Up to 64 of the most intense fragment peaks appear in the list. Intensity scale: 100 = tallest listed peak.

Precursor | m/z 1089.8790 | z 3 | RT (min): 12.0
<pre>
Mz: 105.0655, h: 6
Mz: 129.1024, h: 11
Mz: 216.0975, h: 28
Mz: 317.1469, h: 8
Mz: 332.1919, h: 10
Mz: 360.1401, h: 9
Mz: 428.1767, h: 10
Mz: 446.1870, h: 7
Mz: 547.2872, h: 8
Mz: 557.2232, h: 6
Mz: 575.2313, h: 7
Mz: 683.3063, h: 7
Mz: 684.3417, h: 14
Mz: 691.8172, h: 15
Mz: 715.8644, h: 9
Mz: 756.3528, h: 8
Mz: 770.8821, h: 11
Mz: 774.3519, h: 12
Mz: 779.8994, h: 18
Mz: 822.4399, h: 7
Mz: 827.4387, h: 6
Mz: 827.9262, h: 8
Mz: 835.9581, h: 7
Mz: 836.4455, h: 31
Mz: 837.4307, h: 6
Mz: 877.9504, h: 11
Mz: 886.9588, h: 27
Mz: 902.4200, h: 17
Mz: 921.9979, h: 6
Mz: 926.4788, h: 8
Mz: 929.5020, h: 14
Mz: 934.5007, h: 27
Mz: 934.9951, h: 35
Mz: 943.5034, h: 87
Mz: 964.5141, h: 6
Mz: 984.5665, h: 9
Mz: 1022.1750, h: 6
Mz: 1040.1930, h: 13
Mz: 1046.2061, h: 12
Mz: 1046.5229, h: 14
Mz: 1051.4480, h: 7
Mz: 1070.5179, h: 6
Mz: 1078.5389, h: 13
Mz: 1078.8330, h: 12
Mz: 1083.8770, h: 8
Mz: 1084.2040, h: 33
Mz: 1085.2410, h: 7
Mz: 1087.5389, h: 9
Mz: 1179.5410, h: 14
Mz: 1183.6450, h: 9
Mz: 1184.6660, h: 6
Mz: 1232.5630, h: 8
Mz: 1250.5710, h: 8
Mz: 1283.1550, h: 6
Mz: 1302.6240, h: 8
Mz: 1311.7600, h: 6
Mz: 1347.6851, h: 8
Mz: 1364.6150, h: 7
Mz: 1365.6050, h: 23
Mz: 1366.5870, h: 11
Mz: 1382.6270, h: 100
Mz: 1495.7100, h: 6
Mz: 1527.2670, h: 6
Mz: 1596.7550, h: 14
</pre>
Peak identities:
b2: 216.0975
b3: 317.1469
y3: 332.1919
internal TEE: 360.1401
b4-H2O: 428.1767
b4: 446.1870
y5: 547.2872
b5-H2O: 557.2232
b5: 575.2313
y12-NH3 2+: 683.3063
y6: 684.3417
y12 2+: 691.8172
b13 2+: 715.8644
b7-H2O: 756.3528
b14-H2O 2+: 770.8821
b7: 774.3519
b14 2+: 779.8994
b15-H2O 2+: 827.4387
b15-NH3 2+: 827.9262
b15 2+: 836.4455
b16-H2O 2+: 877.9504
b16 2+: 886.9588
b8: 902.4200
b17-H2O 2+: 934.5007
b17-NH3 2+: 934.9951
b17 2+: 943.5034
b10-NH3: 1070.5179
precursor-H2O 3+: 1083.8770
precursor-NH3 3+: 1084.2040
b10: 1087.5389
y23 2+: 1283.1550
b12: 1302.6240
y12-H2O: 1364.6150
y12-NH3: 1365.6050
y12: 1382.6270
y13: 1495.7100
y14: 1596.7550
Rank 1: SQTEEKAQGKSQKQITIPSQEQEHSQKAN [0.99]
Modified residues: none | Molecular formula: C134H223N43O52 | Calculated mass: 3266.6127 Da | Mass error: +0.7 ppm | Matched intensity: 73% | Bond coverage: 17 of 28 | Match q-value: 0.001 | Protein: Semenogelin-1 (SEMG1, P04279) | Protein positions: 316-344 | Neutral mass: 3266.615 Da | Specificity: one end was not made by the enzyme

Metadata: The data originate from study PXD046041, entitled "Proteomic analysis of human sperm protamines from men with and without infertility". In terms of species, the sample is from Homo sapiens. Sample conditions: material: sperm; extract: acid-extracted protamines, gel bands of protamine 1 and 2. enzyme=chymotrypsin. The mass spectrometer was Orbitrap Fusion Lumos.